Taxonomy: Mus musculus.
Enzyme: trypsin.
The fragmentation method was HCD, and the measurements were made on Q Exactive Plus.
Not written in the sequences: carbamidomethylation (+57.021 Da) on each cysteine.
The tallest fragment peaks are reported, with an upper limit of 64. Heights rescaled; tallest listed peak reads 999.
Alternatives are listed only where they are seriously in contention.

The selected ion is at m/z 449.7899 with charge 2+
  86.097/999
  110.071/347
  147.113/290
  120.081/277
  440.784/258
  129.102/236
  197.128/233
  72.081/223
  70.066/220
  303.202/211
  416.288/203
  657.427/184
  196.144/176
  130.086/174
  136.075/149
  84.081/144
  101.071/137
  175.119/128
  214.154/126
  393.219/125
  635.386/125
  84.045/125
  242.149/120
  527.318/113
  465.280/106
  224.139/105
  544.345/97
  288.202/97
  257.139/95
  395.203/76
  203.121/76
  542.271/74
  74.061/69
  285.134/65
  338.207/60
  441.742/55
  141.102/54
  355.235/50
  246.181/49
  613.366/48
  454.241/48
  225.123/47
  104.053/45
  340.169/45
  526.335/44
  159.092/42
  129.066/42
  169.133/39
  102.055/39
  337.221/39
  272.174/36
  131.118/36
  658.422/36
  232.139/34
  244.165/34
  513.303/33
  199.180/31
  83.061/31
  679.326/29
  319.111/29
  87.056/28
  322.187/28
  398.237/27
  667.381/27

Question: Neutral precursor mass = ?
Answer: It is 897.565 Da, since (m/z − 1.00728) × 2 gives that value.

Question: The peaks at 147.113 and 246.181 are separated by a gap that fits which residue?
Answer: Peak-to-peak difference 99.068; matches valine (V), residue mass 99.068.

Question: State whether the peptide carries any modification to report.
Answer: No, nothing to report.

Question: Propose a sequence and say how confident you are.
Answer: QLLQIGVK (almost certain)

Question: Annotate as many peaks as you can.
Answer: imm V at 72.081; imm Q-NH3 at 84.045; imm K-NH3 at 84.081; imm L/I at 86.097; a1 at 101.071; y1-H2O at 129.102; y1-NH3 at 130.086; y1 at 147.113; a2 at 214.154; b2-H2O at 224.139; b2-NH3 at 225.123; b2 at 242.149; y2 at 246.181; y3 at 303.202; b3-H2O at 337.221; b3-NH3 at 338.207; b3 at 355.235; internal QIGV at 398.237; y4 at 416.288; precursor-H2O 2+ at 440.784; b4-H2O at 465.280; y5-NH3 at 527.318; y5 at 544.345; b6-H2O at 635.386; y6 at 657.427

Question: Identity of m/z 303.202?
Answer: It is y3 at m/z 303.202: the last 3 residues (GVK), charge 1+.

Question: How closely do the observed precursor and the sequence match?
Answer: The m/z calculates to 449.7897, so the error is +0.6 ppm.